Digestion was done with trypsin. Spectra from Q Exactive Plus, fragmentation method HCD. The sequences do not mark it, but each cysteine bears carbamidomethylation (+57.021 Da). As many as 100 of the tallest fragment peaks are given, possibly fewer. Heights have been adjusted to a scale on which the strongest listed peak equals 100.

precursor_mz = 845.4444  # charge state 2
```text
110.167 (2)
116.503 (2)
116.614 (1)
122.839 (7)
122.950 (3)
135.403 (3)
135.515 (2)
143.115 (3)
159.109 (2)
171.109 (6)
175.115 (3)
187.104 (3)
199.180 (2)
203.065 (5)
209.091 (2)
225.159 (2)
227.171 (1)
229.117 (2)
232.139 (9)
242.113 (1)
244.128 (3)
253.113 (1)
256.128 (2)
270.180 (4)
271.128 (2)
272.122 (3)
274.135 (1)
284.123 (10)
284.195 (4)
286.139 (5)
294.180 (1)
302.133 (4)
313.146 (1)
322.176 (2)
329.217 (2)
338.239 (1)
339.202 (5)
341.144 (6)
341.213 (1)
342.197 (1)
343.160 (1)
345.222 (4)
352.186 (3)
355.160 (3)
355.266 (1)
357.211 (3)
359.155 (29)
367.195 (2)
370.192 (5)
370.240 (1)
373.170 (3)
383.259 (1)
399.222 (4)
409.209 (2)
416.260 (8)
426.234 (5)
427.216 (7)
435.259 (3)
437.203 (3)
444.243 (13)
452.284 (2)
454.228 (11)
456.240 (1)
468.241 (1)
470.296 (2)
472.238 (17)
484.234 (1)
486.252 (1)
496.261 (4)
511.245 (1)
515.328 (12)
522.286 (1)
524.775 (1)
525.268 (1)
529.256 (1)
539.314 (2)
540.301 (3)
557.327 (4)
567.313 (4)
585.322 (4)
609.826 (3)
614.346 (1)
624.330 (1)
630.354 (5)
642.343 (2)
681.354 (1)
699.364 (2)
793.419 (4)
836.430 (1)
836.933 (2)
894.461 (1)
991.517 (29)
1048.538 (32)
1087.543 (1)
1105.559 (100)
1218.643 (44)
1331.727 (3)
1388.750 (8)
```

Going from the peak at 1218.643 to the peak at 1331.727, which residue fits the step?
Delta = 113.084; match: leucine or isoleucine (L/I) (residue mass 113.084).

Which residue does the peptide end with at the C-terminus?
Arginine (R).

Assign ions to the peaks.
232.139 is y2+; 345.222 is y3+; 416.260 is y4+; 515.328 is y5+; 630.354 is y6+; 793.419 is y7+; 894.461 is y8+; 991.517 is y9+; 496.261 is y9++; 1048.538 is y10+; 524.775 is y10++; 1105.559 is y11+; 1218.643 is y12+; 609.826 is y12++; 1331.727 is y13+; 1388.750 is y14+; 203.065 is b2+; 302.133 is b3+; 359.155 is b4+; 472.238 is b5+; 585.322 is b6+; 642.343 is b7+; 699.364 is b8+; 1087.543 is y11-H2O+; 284.123 is b3-H2O+; 341.144 is b4-H2O+; 454.228 is b5-H2O+; 567.313 is b6-H2O+; 624.330 is b7-H2O+; 681.354 is b8-H2O+; 274.135 is a3+; 444.243 is a5+; 557.327 is a6+; 614.346 is a7+; 836.430 is parent-H2O++; 836.933 is parent-NH3++; 244.128 is int. SVG; 256.128 is int. GPT; 270.180 is int. VGL; 284.195 is int. GLL; 286.139 is int. DVA; 357.211 is int. SVGL; 399.222 is int. DVAL

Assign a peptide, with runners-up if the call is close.
DSVGLLGGPTYDVALGR (99%)